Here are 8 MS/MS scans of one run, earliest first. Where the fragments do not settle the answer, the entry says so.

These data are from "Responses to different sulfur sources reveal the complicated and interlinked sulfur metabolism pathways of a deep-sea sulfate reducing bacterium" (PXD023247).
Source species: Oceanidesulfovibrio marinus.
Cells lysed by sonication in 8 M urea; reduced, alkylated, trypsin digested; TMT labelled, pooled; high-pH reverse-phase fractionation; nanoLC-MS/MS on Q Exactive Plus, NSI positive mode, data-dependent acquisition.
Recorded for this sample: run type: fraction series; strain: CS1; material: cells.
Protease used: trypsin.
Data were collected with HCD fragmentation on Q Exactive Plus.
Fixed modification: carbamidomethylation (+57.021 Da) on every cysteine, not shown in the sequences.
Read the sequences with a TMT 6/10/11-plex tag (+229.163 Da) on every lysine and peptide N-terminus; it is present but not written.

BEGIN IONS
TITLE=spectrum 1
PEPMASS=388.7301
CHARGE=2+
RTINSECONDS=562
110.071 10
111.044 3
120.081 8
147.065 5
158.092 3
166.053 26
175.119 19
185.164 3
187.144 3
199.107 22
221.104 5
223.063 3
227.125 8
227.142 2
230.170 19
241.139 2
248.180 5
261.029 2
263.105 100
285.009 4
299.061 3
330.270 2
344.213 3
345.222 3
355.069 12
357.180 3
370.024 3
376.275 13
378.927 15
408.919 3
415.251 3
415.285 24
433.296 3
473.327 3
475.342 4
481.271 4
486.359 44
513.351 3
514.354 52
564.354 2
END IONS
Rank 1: unknown

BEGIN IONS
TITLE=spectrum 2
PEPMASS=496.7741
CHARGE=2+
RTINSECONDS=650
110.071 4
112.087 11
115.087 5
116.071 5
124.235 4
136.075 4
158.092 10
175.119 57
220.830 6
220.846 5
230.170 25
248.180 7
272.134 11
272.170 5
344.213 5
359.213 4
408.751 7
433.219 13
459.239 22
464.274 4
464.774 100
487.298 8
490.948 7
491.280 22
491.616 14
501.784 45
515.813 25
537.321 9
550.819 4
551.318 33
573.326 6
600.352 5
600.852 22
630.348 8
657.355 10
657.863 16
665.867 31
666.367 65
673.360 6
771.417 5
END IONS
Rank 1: EAVAM[Oxidation]AR - tentative, 55%
Assignments: immonium R-NH3 = 112.087, y1-NH3 = 158.092, y1 = 175.119, tag ion = 230.170, b1 = 359.213, p-CH4SO++ = 464.774, b4 = 600.352

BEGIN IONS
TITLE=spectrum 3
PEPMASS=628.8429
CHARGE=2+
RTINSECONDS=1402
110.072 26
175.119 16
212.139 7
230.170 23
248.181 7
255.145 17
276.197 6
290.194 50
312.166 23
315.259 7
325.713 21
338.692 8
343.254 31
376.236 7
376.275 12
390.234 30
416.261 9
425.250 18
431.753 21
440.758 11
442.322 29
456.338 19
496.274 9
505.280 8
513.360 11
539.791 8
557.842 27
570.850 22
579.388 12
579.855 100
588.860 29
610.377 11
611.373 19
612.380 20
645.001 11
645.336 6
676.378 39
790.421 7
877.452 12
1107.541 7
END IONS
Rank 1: unidentified

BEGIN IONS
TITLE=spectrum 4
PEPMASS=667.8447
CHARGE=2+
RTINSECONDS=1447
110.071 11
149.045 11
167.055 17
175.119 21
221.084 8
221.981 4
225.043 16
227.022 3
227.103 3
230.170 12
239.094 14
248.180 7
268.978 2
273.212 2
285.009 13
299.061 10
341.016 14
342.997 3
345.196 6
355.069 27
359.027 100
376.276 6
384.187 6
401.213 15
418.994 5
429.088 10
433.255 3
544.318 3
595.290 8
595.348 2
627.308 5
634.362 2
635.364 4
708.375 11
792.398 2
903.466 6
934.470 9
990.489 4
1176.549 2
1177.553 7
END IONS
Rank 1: no reliable match

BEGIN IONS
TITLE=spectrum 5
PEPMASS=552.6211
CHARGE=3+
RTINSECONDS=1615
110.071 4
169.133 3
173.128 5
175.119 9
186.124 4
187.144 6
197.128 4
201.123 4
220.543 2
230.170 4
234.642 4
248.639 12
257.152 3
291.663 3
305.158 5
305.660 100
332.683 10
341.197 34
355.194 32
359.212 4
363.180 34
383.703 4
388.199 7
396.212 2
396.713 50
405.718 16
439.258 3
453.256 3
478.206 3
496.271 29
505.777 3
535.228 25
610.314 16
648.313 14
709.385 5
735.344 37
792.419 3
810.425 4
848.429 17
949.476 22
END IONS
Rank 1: unidentified

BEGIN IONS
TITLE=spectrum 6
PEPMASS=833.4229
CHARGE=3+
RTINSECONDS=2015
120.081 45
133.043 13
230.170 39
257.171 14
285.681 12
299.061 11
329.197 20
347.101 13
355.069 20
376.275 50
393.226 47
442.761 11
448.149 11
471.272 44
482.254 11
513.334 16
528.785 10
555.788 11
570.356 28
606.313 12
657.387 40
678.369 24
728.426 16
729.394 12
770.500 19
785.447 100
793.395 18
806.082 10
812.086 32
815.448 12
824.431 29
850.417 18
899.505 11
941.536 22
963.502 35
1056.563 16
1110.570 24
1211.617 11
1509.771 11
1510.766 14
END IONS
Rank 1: M[Oxidation]TTVNGLFTCADGVGASGHK selected as M+1 - fairly confident, 90%
Modifications: oxidation on M1
Elemental formula: C100[13C]8H175N27[15N]2O34S2
Matched intensity: 69%
Bond coverage: 10 of 19
Assignments: immonium F = 120.081, immonium C(cam) = 133.043, tag ion = 230.170, y2++ = 257.171, y3++ = 285.681, y4++ = 329.197, internal CAD = 347.101, y1 = 376.275, y6++ = 393.226, y7++ = 442.761, internal TCAD = 448.149, y8++ = 471.272, y2 = 513.334, y9++ = 528.785, y10-NH3++ = 555.788, y3 = 570.356, y4 = 657.387, b4 = 678.369, y5 = 728.426, y6 = 785.447, y8 = 941.536, y9 = 1056.563, y10-NH3 = 1110.570

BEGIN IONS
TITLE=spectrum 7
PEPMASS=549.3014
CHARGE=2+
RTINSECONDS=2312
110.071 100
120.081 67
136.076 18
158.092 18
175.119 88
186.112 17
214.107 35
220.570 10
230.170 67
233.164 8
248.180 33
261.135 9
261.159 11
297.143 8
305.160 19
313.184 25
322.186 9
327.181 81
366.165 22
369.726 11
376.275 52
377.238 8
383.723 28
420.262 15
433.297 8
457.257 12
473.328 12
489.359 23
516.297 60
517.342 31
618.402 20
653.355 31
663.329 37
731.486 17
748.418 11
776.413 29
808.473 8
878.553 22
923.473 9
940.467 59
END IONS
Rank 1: FGDNLFR - tentative, 45%
Assignments: immonium F = 120.081, y1-NH3 = 158.092, y1 = 175.119, tag ion = 230.170, y2-NH3 = 305.160, y2 = 322.186, b1 = 377.238, b4 = 663.329, a5 = 748.418, b5 = 776.413, b6 = 923.473
Probably mixed in: TGQHIFLELK/3 at m/z 548.67, with y1 = 376.275, y2 = 489.359, b3 = 516.297, y3 = 618.402, b4 = 653.355, y4 = 731.486, y5 = 878.553

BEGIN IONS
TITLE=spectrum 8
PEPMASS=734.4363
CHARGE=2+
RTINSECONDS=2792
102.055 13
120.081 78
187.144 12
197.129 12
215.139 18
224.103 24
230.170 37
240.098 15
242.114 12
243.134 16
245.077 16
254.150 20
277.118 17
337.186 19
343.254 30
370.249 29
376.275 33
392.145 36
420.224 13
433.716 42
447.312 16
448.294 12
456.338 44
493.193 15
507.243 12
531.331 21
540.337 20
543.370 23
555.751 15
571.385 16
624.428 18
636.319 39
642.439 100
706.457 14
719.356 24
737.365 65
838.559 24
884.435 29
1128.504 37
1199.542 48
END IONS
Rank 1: not identified